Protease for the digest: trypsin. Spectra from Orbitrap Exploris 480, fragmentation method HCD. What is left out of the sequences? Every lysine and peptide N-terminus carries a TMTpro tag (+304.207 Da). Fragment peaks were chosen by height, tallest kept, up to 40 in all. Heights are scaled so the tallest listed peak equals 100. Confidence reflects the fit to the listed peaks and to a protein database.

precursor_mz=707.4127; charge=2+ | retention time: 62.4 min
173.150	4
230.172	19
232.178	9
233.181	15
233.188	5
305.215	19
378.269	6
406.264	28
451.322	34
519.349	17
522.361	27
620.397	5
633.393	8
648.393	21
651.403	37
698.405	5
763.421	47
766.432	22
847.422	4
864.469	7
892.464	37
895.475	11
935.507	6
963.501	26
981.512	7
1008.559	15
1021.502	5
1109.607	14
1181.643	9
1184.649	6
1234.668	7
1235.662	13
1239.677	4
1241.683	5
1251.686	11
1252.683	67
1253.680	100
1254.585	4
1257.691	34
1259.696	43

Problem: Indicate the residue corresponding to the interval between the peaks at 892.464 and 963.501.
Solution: The gap comes to 71.037. The residue that fits is alanine (A), residue mass 71.037.

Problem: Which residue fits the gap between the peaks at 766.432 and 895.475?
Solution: A difference of 129.043 is observed; it matches glutamate (E), residue mass 129.043.

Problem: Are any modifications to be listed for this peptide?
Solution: No, there is none to report.

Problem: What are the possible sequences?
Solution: TLEDEAK, 99%

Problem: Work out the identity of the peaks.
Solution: [(305.215, "intact tag"), (378.269, "a1"), (406.264, "b1"), (451.322, "y1"), (519.349, "b2"), (522.361, "y2"), (620.397, "a3"), (633.393, "y3-H2O"), (648.393, "b3"), (651.403, "y3"), (698.405, "precursor-H2O++"), (763.421, "b4"), (766.432, "y4"), (864.469, "a5"), (892.464, "b5"), (895.475, "y5"), (935.507, "a6"), (963.501, "b6"), (1008.559, "y6")]